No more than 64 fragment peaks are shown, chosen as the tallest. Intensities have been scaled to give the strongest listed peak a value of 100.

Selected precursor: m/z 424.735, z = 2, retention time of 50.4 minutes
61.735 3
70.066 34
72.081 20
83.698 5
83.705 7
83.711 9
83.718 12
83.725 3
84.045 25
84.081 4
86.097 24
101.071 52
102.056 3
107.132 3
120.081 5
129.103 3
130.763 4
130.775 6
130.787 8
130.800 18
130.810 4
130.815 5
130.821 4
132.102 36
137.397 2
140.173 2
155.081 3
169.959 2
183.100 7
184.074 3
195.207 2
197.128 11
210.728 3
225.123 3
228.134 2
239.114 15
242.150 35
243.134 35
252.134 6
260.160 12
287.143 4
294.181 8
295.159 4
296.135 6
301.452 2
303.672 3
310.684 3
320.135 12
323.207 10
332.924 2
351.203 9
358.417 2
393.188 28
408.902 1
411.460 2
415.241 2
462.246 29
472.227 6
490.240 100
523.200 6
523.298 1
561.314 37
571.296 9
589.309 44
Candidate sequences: {"THGPPVQL": "very strong, 99%"}
Calculated monoisotopic mass: 847.4552 Da; Cleavages seen: 6 of 7; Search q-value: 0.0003; From protein: Transducin-like enhancer protein 3 (TLE3, Q04726); Protein positions: 137-144
Matched peaks:
490.240,b5
101.071,immonium Q
589.309,b6
561.314,a6
132.102,y1
243.134,y2-17
242.150,y2-18
70.066,immonium P
462.246,a5
393.188,b4
84.045,immonium Q-17
86.097,immonium L/I
72.081,immonium V
239.114,b2
260.160,y2
197.128,internal PV
571.296,b6-18
351.203,internal GPPV
294.181,internal PPV
472.227,b5-18
296.135,b3
252.134,internal GPP
295.159,b6^2
155.081,internal GP
228.134,internal VQ

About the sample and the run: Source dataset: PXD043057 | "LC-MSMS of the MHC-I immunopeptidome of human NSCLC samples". Sample from Homo sapiens. Sample details: material: lung tumor tissue; clinical group: non-small cell lung carcinoma; extract: MHC class I immunoprecipitation (W6/32), eluted peptides. Which protease was used? None; the peptides were measured undigested. What were the spectra measured on? orbitrap.